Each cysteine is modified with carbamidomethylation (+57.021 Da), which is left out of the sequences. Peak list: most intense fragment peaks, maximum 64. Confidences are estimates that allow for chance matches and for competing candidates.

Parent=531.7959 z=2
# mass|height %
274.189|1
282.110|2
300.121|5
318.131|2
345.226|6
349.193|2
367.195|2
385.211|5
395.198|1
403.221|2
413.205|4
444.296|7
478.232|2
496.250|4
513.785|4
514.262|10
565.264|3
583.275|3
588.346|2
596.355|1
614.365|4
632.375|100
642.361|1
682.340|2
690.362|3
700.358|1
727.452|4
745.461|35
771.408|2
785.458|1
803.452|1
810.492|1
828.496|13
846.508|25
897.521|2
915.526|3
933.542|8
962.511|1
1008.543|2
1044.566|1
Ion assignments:
274.19: y2 +VR
345.23: y3 +A
444.30: y4 +V
632.38: y6 +TS
745.46: y7 +L
846.51: y8 +T
933.54: y9 +S
318.13: b3 +EST
614.37: y6-H2O
727.45: y7-H2O
828.50: y8-H2O
915.53: y9-H2O
300.12: b3-H2O
413.21: b4-H2O
700.36: b7-H2O
403.22: int STLT
Proposed sequence: ESTLTSVAVR
Probability correct: 0.99
Modified residues: none; Calculated monoisotopic mass: 1061.5717 Da; Error: +5.2 ppm; Bond coverage: 7 of 9

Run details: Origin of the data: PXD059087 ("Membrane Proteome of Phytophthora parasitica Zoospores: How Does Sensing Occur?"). Derived from Phytophthora nicotianae. The sample: material: zoospore flagella membrane fraction; time: zoospore stage; medium: V8 liquid medium, then 2% water agar for 7 days, zoospores released in water; extract: membrane-enriched (Mem-PER), SDS-PAGE gel band in-gel tryptic digest. enzyme=trypsin. The data come from timsTOF Pro.